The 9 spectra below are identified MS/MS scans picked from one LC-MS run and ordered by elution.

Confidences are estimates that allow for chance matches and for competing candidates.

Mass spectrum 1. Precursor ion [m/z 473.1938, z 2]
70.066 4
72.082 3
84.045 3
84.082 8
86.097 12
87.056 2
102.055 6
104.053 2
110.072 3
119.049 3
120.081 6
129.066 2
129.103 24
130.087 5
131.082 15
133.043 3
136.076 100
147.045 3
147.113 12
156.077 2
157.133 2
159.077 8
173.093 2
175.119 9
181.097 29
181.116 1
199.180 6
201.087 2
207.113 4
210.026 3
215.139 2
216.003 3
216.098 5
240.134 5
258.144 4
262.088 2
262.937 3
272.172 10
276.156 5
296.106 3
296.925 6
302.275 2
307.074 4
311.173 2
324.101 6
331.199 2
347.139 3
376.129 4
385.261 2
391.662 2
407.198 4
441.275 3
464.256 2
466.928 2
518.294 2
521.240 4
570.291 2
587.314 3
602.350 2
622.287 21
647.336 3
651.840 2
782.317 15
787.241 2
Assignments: 147.113: y1, 276.156: y2, 407.198: y3, 521.240: y4, 622.287: y5, 782.317: y6, 391.662: y6(2+), 324.101: b2, 129.103: y1-H2O, 130.087: y1-NH3, 258.144: y2-H2O, 296.106: a2, 216.098: internal-TN, 262.088: internal-C(+57.02)T, 347.139: internal-TNM, 376.129: internal-C(+57.02)TN, 84.045: imm. E-H2O, 84.082: imm. K-NH3, 87.056: imm. N, 102.055: imm. E, 104.053: imm. M, 133.043: imm. C(cam), 136.076: imm. Y
Best hit: YC(+57.02)TNMEK (confidence 0.99)
Mass error: -0.1 ppm
Explained intensity: 57%
Source protein: Photosystem II 11 kDa protein (PSB, D8LJ72)
Residues: 119-125
Observed mass: 944.373 Da

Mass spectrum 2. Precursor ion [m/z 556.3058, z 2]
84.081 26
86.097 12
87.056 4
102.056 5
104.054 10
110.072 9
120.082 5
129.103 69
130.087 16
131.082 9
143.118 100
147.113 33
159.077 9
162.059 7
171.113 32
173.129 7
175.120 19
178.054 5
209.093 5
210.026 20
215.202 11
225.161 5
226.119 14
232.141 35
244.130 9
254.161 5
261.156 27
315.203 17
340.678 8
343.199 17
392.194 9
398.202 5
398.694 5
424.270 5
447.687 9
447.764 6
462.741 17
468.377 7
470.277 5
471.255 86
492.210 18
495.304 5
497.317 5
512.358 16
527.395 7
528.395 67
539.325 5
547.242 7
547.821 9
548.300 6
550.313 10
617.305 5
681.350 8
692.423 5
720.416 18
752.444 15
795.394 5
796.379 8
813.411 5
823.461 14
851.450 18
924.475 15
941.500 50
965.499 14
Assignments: 147.113: y1, 261.156: y2, 392.194: y3, 617.305: y5, 941.500: y8, 471.255: y8(2+), 171.113: b2, 424.270: b4, 495.304: b5, 720.416: b7, 851.450: b8, 965.499: b9, 129.103: y1-H2O, 130.087: y1-NH3, 244.130: y2-NH3, 924.475: y8-NH3, 462.741: y8-NH3(2+), 143.118: a2, 692.423: a7, 823.461: a8, 226.119: internal-PQ, 254.161: internal-PR, 550.313: internal-PRAPQ, 681.350: internal-PRAPQM, 84.081: imm. K-NH3, 87.056: imm. N, 104.054: imm. M
Best hit: AVPRAPQMNK (confidence 0.99)
Mass error: +0.2 ppm
Explained intensity: 60%
Source protein: Large ribosomal subunit protein uL23 N-terminal domain-containing protein (Esi_0184_0026, D7FP15)
Residues: 52-61
Observed mass: 1110.597 Da

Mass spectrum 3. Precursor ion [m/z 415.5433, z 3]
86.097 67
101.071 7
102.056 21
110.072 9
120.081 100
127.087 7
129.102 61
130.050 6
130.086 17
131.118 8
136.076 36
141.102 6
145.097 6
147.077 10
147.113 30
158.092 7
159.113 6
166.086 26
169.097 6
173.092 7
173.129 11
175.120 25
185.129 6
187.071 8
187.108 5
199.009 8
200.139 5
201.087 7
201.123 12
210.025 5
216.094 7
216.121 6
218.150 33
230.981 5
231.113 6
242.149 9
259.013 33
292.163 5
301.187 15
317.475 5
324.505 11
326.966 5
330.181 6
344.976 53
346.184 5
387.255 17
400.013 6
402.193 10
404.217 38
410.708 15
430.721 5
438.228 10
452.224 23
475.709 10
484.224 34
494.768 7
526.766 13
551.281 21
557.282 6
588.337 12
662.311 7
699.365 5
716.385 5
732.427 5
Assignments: 147.113: y1, 218.150: y2, 404.217: y4, 551.281: y5, 292.163: b2, 129.102: y1-H2O, 130.086: y1-NH3, 200.139: y2-H2O, 201.123: y2-NH3, 662.311: y6-H2O, 102.056: imm. E, 120.081: imm. F, 136.076: imm. Y
Best hit: YKTTAEFGEAK (confidence 0.99)
Mass error: -0.3 ppm
Explained intensity: 39%
Source protein: YbjN domain-containing protein (Esi_0133_0037, D7FJD8)
Residues: 104-114
Observed mass: 1243.608 Da

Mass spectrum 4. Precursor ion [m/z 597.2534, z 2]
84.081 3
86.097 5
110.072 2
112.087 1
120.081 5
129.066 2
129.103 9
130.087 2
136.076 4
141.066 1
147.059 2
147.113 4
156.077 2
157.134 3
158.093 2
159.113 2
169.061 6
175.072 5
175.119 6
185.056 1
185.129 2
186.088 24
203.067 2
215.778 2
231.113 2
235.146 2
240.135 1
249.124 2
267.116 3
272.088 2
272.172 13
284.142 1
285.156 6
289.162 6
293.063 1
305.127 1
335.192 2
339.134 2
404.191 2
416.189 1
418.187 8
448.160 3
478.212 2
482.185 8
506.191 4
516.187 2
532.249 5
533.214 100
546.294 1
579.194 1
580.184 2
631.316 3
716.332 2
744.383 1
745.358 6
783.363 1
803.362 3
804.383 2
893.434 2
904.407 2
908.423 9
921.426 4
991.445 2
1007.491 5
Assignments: 147.113: y1, 335.192: y3, 716.332: y6, 803.362: y7, 904.407: y8, 991.445: y9, 203.067: b2, 129.103: y1-H2O, 130.087: y1-NH3, 185.056: b2-H2O, 272.088: b3-H2O, 175.072: a2, 84.081: imm. K-NH3, 136.076: imm. Y
Best hit: DSSTSSYMTSK (confidence 0.90)
Mass error: +0.4 ppm
Explained intensity: 13%
Source protein: Heat shock protein 90 (HSP2, D7FJU9)
Residues: 604-614
Observed mass: 1192.492 Da

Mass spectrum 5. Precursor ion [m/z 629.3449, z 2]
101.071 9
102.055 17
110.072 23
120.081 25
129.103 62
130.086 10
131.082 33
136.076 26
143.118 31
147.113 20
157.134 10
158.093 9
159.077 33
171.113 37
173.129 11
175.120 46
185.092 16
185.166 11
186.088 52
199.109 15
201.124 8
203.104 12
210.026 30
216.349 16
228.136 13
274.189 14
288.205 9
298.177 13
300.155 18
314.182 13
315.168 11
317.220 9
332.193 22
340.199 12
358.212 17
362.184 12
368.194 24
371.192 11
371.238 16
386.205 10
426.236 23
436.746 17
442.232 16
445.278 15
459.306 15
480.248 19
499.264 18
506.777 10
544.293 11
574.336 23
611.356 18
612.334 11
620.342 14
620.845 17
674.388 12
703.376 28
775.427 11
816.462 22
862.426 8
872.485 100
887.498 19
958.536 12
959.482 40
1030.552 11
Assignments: 175.120: y1, 274.189: y2, 371.238: y3, 674.388: y6, 775.427: y7, 872.485: y8, 436.746: y8(2+), 1030.552: y10, 228.136: b3, 386.205: b5, 158.093: y1-NH3, 506.777: y10-H2O(2+), 368.194: b5-H2O, 358.212: a5, 620.342: precursor-H2O(2+), 298.177: internal-TPV, 300.155: internal-TPT, 620.845: precursor-H2O(2+) M+1
Best hit: GGLGTPTTTTPVR (confidence 0.98)
Mass error: +2.2 ppm
Explained intensity: 29%
Source protein: Uncharacterized protein (Esi_0006_0175, D8LQK9)
Residues: 1245-1257
Observed mass: 1256.675 Da

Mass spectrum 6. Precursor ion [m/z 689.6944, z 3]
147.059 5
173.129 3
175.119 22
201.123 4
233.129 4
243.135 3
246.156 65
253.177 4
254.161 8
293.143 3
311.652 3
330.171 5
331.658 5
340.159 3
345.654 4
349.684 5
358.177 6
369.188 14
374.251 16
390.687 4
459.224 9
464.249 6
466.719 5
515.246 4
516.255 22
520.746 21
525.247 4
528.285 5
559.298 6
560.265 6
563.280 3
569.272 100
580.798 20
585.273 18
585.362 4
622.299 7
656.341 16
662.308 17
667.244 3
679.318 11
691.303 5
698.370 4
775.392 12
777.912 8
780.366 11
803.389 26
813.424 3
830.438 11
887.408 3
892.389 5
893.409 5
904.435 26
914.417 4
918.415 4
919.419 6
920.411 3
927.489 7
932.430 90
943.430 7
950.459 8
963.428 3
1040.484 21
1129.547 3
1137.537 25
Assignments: 175.119: y1, 563.280: y5, 830.438: y8, 927.489: y9, 464.249: y9(2+), 1129.547: y11, 777.912: y15(2+), 813.424: y16(2+)
Best hit: VDLNAPLSKDSPPAVTDATR (confidence 0.90)
Mass error: -1.5 ppm
Explained intensity: 8%
Observed mass: 2066.061 Da

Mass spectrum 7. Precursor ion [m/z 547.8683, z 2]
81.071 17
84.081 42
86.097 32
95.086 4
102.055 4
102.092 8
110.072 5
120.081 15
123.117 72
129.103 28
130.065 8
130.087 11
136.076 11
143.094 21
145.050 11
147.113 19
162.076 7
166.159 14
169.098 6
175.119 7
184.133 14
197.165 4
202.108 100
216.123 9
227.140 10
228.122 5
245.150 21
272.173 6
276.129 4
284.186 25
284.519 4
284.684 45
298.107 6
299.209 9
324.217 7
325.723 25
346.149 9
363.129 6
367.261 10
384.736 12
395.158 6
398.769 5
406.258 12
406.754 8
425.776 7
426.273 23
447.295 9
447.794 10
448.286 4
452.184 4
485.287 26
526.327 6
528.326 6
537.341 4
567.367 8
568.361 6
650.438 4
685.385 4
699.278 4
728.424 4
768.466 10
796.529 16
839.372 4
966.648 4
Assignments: 147.113: y1, 796.529: y8, 398.769: y8(2+), 299.209: b3, 129.103: y1-H2O, 130.087: y1-NH3, 169.098: b2-NH3, 324.217: b7-H2O(2+), 84.081: imm. K-NH3, 86.097: imm. L/I
Best hit: KGLPGVLGLLK (confidence 0.90)
Mass error: -0.2 ppm
Explained intensity: 20%
Source protein: acetyl-CoA C-acyltransferase (ACAT3, D7G3H4)
Residues: 191-201
Observed mass: 1093.722 Da

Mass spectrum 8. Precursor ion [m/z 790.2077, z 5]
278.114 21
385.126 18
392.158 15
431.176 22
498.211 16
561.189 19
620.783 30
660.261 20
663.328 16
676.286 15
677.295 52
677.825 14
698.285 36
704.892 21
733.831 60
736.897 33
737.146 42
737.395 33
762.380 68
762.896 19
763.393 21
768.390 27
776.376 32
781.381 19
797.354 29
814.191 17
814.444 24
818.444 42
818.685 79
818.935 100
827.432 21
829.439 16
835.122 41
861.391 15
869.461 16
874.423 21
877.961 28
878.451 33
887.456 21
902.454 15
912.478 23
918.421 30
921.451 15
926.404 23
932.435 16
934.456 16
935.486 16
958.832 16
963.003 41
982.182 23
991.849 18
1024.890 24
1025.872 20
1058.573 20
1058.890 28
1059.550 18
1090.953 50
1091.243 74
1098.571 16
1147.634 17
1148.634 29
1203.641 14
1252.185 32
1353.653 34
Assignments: 762.896: y13(2+), 827.432: y14(2+), 877.961: y15(2+), 963.003: y17(2+), 1098.571: y20(2+), 1203.641: y22(2+), 1252.185: y23(2+), 835.122: y23(3+), 958.832: y26(3+), 991.849: y27(3+), 1024.890: y28(3+), 1058.573: y29(3+), 677.295: b6, 561.189: b5-NH3, 660.261: b6-NH3, 762.380: b14-H2O(2+), 392.158: internal-YNN, 763.393: y13(2+) M+1
Best hit: ADYNNVPTVVFSHPPIGTIGLTEEQAIKEHGEDKIK (confidence 0.90)
Mass error: -2.3 ppm
Explained intensity: 27%
Source protein: glutathione-disulfide reductase (GSR, D7G8E2)
Residues: 191-226
Observed mass: 3946.002 Da

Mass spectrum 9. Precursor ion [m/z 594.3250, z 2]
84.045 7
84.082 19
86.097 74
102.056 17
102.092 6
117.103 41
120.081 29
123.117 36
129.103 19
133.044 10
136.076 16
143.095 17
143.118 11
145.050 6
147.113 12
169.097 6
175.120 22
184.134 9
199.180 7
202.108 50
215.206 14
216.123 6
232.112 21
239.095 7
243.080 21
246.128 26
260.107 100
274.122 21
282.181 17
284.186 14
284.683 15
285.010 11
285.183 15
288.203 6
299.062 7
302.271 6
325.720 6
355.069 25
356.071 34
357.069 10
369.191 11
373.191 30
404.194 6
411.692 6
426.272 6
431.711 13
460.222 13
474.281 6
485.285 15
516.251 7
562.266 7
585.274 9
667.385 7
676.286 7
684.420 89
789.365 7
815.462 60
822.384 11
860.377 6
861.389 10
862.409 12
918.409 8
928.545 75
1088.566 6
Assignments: 175.120: y1, 288.203: y2, 474.281: y3, 684.420: y5, 815.462: y6, 928.545: y7, 1088.566: y8, 260.107: b2, 373.191: b3, 232.112: a2, 246.128: internal-C(+57.02)I-CO, 274.122: internal-C(+57.02)I, 86.097: imm. L/I, 133.044: imm. C(cam)
Best hit: VC(+57.02)IMPLWLR (confidence 0.99)
Mass error: -0.0 ppm
Explained intensity: 45%
Source protein: Helicase ATP-binding domain-containing protein (Esi_0381_0009, D7FZQ4)
Residues: 54-62
Observed mass: 1186.635 Da

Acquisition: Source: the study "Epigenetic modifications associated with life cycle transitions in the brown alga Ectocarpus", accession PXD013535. Sample: Ectocarpus siliculosus. Conditions of this sample: strain: Ec32; material: histones from isolated nuclei; extract: acid-extracted histones, SDS-PAGE gel band, protease digest. Enzyme: trypsin. Fragment spectra were generated by HCD and measured on Q Exactive HF-X.